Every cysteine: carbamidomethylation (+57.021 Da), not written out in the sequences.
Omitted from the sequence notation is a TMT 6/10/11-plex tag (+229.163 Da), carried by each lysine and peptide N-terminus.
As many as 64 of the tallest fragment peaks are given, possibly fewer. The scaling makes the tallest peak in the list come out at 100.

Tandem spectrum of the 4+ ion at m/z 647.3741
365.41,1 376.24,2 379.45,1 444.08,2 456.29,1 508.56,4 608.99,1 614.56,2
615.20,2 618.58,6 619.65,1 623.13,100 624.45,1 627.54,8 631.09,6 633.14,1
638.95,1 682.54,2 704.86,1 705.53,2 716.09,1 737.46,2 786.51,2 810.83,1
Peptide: KAVEEPLNAFKES(ph)K - 99%
Molecular formula: C103[13C]16H197N22[15N]4O34P
Calculated mass: 2585.4641 Da
Matched intensity: 68%
Bond coverage: 1 of 13
Protein's organism: Mus musculus
Order not fixed by the main ion series: K1-E5, P6-K14
Interpreted peaks:
365.41,1 [unassigned] 376.24,2 [unassigned] 379.45,1 [unassigned] 444.08,2 [unassigned] 456.29,1 [unassigned] 508.56,4 [b5 2+] 608.99,1 [unassigned] 614.56,2 [unassigned]
615.20,2 [unassigned] 618.58,6 [unassigned] 619.65,1 [unassigned] 623.13,100 [precursor-H3PO4 4+] 624.45,1 [unassigned] 627.54,8 [unassigned] 631.09,6 [unassigned] 633.14,1 [unassigned]
638.95,1 [unassigned] 682.54,2 [unassigned] 704.86,1 [unassigned] 705.53,2 [unassigned] 716.09,1 [unassigned] 737.46,2 [unassigned] 786.51,2 [unassigned] 810.83,1 [unassigned]

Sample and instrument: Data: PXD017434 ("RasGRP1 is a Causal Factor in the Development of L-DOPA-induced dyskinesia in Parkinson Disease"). The sample was sourced from Mus musculus. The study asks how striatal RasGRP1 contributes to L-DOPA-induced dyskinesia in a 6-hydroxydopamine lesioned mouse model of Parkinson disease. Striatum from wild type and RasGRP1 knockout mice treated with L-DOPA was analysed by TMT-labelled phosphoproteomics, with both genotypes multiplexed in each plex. Sample details: material: striatum; treatment: L-DOPA; extract: phosphopeptide enrichment (Fe-NTA). Proteins were cut into peptides with trypsin. Run on Orbitrap Fusion, fragmented with CID. Fragments were measured at unit resolution, so match them within 0.5 m/z.